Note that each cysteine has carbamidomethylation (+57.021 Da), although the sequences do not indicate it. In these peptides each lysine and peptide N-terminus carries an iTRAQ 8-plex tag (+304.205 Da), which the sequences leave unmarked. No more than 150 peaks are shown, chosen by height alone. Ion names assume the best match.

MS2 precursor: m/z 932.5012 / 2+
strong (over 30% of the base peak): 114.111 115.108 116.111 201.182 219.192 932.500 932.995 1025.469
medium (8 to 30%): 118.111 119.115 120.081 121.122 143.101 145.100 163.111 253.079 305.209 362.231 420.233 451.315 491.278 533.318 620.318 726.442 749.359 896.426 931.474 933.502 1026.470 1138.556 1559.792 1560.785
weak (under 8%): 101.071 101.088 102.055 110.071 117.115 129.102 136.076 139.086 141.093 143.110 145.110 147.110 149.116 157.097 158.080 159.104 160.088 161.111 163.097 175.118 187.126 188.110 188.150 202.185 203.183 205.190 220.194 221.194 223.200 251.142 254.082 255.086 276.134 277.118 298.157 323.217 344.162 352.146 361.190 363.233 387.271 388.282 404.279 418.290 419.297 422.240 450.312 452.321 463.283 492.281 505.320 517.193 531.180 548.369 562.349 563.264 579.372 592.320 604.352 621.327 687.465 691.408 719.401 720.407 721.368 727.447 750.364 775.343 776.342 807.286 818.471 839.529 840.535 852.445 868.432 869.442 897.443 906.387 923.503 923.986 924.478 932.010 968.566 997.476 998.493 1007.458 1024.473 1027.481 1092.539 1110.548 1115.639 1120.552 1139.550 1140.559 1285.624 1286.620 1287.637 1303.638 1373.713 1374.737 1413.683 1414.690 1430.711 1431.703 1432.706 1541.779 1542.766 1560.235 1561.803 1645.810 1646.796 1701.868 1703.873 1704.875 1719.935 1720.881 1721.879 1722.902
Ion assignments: 101.071 = imm. Q, 102.055 = imm. E, 114.111 = reporter ion, 115.108 = reporter ion, 116.111 = reporter ion, 117.115 = reporter ion, 118.111 = reporter ion, 119.115 = reporter ion, 121.122 = reporter ion, 305.209 = whole tag, 362.231 = b1+, 363.233 = b1+ isotope, 451.315 = y1+, 452.321 = y1+ isotope, 463.283 = a2+, 491.278 = b2+, 492.281 = b2+ isotope, 562.349 = y2-NH3+, 579.372 = y2+, 592.320 = a3+, 620.318 = b3+, 621.327 = b3+ isotope, 721.368 = a4+, 726.442 = y3+, 727.447 = y3+ isotope, 749.359 = b4+, 750.364 = b4+ isotope, 839.529 = y4+, 840.535 = y4+ isotope, 868.432 = a5+, 869.442 = a5+ isotope, 896.426 = b5+, 923.503 = prec-H2O++, 923.986 = prec-NH3++, 932.500 = prec++, 932.995 = prec++ isotope, 933.502 = prec++ 2nd isotope, 968.566 = y5+, 997.476 = a6+, 1007.458 = b6-H2O+, 1025.469 = b6+, 1026.470 = b6+ isotope, 1027.481 = b6+ 2nd isotope, 1115.639 = y6+, 1120.552 = b7-H2O+, 1138.556 = b7+, 1139.550 = b7+ isotope, 1140.559 = b7+ 2nd isotope, 1285.624 = b8+, 1286.620 = b8+ isotope, 1373.713 = y8+, 1413.683 = b9+, 1414.690 = b9+ isotope
Sequences that fit: {"GEEEFEIFQK": "near certain, 99%"}
Elemental formula: C71[13C]14H130N18[15N]2O26 | Monoisotopic mass: 1862.9876 Da | Backbone bonds with an ion: 9 of 9 | Precursor neutral mass: 1862.988 Da

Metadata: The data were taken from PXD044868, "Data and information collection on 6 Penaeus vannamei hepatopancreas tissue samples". The sample was taken from Penaeus vannamei. Digestion enzyme: trypsin. Instrument = Q Exactive HF.